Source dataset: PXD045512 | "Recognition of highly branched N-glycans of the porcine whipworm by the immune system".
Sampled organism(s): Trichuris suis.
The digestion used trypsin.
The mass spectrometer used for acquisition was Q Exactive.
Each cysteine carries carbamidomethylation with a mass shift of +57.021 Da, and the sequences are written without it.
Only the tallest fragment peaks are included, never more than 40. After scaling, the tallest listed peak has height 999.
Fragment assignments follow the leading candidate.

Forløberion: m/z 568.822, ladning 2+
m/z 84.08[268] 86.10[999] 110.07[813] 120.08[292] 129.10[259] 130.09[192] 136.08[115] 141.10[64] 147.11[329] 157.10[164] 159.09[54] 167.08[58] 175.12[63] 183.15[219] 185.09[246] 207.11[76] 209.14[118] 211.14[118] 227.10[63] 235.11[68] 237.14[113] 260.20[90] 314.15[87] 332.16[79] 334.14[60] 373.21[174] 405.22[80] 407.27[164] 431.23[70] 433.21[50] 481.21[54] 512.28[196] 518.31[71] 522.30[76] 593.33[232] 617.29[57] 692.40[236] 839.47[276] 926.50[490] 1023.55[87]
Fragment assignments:
147.11 → y1 +K
260.20 → y2 +L
407.27 → y3 +F
522.30 → y4 +D
593.33 → y5 +A
692.40 → y6 +V
839.47 → y7 +F
926.50 → y8 +S
1023.55 → y9 +P
512.28 → y9++
211.14 → b2 +LP
129.10 → y1-H2O
130.09 → y1-NH3
183.15 → a2
157.10 → internal PS-CO
167.08 → internal PS-H2O
185.09 → internal PS
314.15 → internal PSF-H2O
332.16 → internal PSF
334.14 → internal ADF
431.23 → internal PSFV
433.21 → internal FVAD
617.29 → internal PSFVAD
84.08 → imm. K-NH3
86.10 → imm. L/I
120.08 → imm. F
Assignment: LPSFVADFLK
Confidence in the match: almost certain, 99%
Next best: none found
Formula: C56H85N11O14; Intensity explained: 74%; Cleavages seen: 9 of 9; Species: Trichuris suis; Precursor neutral mass: 1135.629 Da; Order not fixed by the main ion series: none